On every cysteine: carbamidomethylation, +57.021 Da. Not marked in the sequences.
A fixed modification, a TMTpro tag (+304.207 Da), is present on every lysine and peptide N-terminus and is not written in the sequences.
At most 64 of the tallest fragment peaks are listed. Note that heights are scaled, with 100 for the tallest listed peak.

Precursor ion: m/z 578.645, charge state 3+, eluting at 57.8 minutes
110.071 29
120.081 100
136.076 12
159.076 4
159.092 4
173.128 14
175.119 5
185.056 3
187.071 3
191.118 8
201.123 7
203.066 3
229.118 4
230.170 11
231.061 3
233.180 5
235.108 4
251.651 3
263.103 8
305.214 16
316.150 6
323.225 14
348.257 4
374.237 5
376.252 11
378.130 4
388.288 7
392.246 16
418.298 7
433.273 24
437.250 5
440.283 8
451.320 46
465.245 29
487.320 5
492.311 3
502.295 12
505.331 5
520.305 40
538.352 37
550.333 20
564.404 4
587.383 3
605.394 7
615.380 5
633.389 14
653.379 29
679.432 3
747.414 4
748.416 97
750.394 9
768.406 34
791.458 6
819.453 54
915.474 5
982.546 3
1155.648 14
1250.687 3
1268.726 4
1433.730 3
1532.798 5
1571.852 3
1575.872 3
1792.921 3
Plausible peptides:
1) QSLDAFDDSK | 0.99
Modifications: only the fixed ones
Calculated monoisotopic mass: 1732.9129 Da
Explained intensity: 69%
Bonds covered: 9 of 9
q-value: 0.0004
Taxon: Rattus norvegicus
Precursor neutral mass: 1732.913 Da
Residues whose order the peaks leave open: none
Peak labels:
110.071 29 n/a
120.081 100 imm. F
136.076 12 n/a
159.076 4 internal DA-CO
159.092 4 n/a
173.128 14 internal SL-CO
175.119 5 n/a
185.056 3 internal DS-H2O
187.071 3 internal DA
191.118 8 n/a
201.123 7 internal SL
203.066 3 internal DS
229.118 4 internal LD
230.170 11 n/a
231.061 3 internal DD
233.180 5 n/a
235.108 4 internal FD-CO
251.651 3 n/a
263.103 8 internal FD
305.214 16 cleaved tag
316.150 6 internal SLD
323.225 14 n/a
348.257 4 n/a
374.237 5 n/a
376.252 11 n/a
378.130 4 internal FDD
388.288 7 n/a
392.246 16 n/a
418.298 7 n/a
433.273 24 b1+
437.250 5 n/a
440.283 8 n/a
451.320 46 y1+
465.245 29 n/a
487.320 5 n/a
492.311 3 a2+
502.295 12 b2-H2O+
505.331 5 n/a
520.305 40 b2+
538.352 37 y2+
550.333 20 n/a
564.404 4 n/a
587.383 3 n/a
605.394 7 a3+
615.380 5 b3-H2O+
633.389 14 b3+
653.379 29 y3+
679.432 3 n/a
747.414 4 n/a
748.416 97 b4+
750.394 9 y4-H2O+
768.406 34 y4+
791.458 6 a5+
819.453 54 b5+
915.474 5 y5+
982.546 3 n/a
1155.648 14 n/a
1250.687 3 n/a
1268.726 4 n/a
1433.730 3 n/a
1532.798 5 n/a
1571.852 3 n/a
1575.872 3 n/a
1792.921 3 n/a

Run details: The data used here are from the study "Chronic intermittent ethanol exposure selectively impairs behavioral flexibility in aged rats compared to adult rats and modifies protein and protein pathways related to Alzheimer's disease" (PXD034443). Species: Rattus norvegicus. Experimental condition: material: hippocampus; time: young adult (8 weeks old at start); tmt mix: ethanol gavage and water gavage rats; fraction: 19. The proteins underwent trypsin digestion. Instrument | Q Exactive HF.